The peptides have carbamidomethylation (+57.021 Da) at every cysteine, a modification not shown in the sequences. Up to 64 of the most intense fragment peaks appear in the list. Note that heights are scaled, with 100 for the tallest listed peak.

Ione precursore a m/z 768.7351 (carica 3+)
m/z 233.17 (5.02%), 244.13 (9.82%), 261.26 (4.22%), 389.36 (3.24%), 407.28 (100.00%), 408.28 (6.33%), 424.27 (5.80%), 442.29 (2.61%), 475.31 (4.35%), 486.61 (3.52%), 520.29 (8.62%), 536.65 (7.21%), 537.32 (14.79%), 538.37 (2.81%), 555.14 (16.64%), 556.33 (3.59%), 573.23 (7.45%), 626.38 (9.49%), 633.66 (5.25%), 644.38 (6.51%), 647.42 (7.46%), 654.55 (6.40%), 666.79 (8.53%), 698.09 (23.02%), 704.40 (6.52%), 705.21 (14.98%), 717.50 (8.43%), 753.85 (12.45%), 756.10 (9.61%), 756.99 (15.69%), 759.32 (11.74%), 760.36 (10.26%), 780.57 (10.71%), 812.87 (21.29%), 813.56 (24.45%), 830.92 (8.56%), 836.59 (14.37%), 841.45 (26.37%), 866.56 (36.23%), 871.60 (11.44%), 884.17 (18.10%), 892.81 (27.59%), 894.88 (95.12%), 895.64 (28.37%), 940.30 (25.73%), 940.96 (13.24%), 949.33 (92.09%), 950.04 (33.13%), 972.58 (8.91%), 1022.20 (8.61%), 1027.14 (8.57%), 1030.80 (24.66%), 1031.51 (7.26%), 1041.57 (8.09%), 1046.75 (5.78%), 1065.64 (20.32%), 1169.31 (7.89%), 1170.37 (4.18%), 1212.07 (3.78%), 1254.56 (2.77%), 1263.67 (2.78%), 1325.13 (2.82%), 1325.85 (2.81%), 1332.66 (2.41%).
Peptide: ETQTLANITYQNFFLLYPK, probability 99%
Mods: none; Theoretical neutral mass: 2303.1838 Da; Bond coverage: 10 of 18; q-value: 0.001; Neutral mass: 2303.183 Da
Marked peaks: 244.13 (y2) | 389.36 (y3-18) | 407.28 (y3) | 408.28 (y3 13C) | 442.29 (b4-18) | 520.29 (y4) | 573.23 (b5) | 626.38 (b6-18) | 633.66 (y5) | 644.38 (b6) | 666.79 (y10^2+) | 717.50 (y11^2+) | 753.85 (b13-18^2+) | 780.57 (y6) | 830.92 (y13^2+) | 836.59 (b14^2+) | 866.56 (y14^2+) | 871.60 (b8) | 884.17 (b15-18^2+) | 949.33 (b16^2+) | 972.58 (b9) | 1022.20 (b17-18^2+) | 1041.57 (y8) | 1263.67 (b11) | 1332.66 (y10)

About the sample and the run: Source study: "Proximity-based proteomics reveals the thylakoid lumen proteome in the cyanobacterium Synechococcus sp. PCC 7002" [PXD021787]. Species in the dataset: Synechococcus sp. and Picosynechococcus sp. PCC 7002. Enzyme: trypsin. The peptides were measured on Q Exactive HF-X. Fragment m/z values are accurate only to about 0.5.